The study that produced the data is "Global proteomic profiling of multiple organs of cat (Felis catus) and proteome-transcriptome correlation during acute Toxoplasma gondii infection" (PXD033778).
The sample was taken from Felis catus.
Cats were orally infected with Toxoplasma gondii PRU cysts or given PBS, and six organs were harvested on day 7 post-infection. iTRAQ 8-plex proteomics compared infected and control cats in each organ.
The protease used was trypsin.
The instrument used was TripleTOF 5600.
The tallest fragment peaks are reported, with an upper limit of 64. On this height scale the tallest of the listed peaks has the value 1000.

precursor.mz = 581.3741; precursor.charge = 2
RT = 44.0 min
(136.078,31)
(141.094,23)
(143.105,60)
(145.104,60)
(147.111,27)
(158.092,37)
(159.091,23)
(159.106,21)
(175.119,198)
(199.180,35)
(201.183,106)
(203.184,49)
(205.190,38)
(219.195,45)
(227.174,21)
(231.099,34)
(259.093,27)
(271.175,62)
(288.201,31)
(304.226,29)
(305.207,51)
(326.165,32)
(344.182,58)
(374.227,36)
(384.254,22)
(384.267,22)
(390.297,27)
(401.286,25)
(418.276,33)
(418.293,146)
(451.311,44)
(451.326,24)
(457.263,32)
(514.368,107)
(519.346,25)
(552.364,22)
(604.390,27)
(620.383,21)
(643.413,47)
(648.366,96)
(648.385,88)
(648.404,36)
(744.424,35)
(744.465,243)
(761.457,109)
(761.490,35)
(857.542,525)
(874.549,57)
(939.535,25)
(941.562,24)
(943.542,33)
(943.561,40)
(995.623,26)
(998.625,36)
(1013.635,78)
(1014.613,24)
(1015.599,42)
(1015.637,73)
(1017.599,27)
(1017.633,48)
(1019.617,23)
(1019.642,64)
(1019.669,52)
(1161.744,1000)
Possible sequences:
  (itraq8)-LTELLLR (moderate, 80%)
  (itraq8)-ITELILR (very weak, 15%)
Peak labels under the best match:
m/z 175.119: y1
m/z 288.201: y2
m/z 401.286: y3
m/z 514.368: y4
m/z 643.413: y5
m/z 744.465: y6
m/z 418.293: b1
m/z 519.346: b2
m/z 648.385: b3
m/z 761.457: b4
m/z 874.549: b5
m/z 158.092: y1-NH3
m/z 271.175: y2-NH3
m/z 384.254: y3-NH3
m/z 390.297: a1
m/z 620.383: a3
m/z 1161.744: p
m/z 344.182: int TEL
m/z 457.263: int TELL